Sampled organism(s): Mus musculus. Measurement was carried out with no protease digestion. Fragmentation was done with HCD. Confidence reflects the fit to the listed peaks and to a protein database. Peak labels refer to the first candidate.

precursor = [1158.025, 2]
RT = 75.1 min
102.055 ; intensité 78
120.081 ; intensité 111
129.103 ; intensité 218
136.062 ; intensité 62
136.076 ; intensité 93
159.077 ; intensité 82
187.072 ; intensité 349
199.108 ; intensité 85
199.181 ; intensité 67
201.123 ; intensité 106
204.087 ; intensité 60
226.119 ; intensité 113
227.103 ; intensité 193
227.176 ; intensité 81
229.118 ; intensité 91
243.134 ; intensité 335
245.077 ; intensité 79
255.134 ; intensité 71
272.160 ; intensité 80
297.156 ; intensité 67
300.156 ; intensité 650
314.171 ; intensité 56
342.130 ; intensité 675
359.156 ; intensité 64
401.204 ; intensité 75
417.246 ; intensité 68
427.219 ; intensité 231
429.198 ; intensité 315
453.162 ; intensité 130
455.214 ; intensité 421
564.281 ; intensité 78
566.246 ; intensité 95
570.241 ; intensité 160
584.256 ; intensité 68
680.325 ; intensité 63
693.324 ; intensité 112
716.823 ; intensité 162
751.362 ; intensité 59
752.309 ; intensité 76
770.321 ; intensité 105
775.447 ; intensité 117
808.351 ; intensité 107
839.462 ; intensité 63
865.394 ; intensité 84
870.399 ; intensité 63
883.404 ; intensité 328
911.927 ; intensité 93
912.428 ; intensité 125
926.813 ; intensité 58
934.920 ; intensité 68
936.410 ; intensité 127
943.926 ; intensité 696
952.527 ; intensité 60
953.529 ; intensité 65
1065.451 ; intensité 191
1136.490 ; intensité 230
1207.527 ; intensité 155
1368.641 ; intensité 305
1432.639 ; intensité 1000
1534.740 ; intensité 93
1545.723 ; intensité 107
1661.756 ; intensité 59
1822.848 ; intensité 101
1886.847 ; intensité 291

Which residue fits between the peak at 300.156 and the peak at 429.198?
The gap is 129.042, which matches glutamate (E), residue mass 129.043.

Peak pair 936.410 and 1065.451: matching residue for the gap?
Observed 129.041, residue mass 129.043, matched to glutamate (E).

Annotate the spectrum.
1432.64 [y12], 943.93 [y16++], 342.13 [int PED], 300.16 [b3], 455.21 [int PEDL], 187.07 [b2], 243.13 [y2-H2O], 883.40 [b8], 429.20 [b4], 1368.64 [y12-CH4SO], 1886.85 [y16], 1136.49 [y9], 227.10 [int EP], 1065.45 [y8], 716.82 [y12++], 1207.53 [y10], 936.41 [y7], 912.43 [y16-CH4SO++ iso1], 226.12 [int PQ], 693.32 [y5], 1545.72 [y13], 808.35 [y6], 201.12 [int DL-CO], 770.32 [b7], 1822.85 [y16-CH4SO], 911.93 [y16-CH4SO++], 229.12 [int DL], 199.11 [int EP-CO], 865.39 [b8-H2O], 159.08 [a2], 272.16 [a3], 245.08 [int ED], 102.06 [imm. E], 564.28 [y4], 752.31 [b7-H2O], 401.20 [a4], 934.92 [y16-H2O++], 417.25 [y3], 297.16 [int PQA], 680.33 [int PEDLPQ], 314.17 [int ALE]

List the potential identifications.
{"DALEPEDLPQAAEQDEM[Oxidation]RLE": "99%"}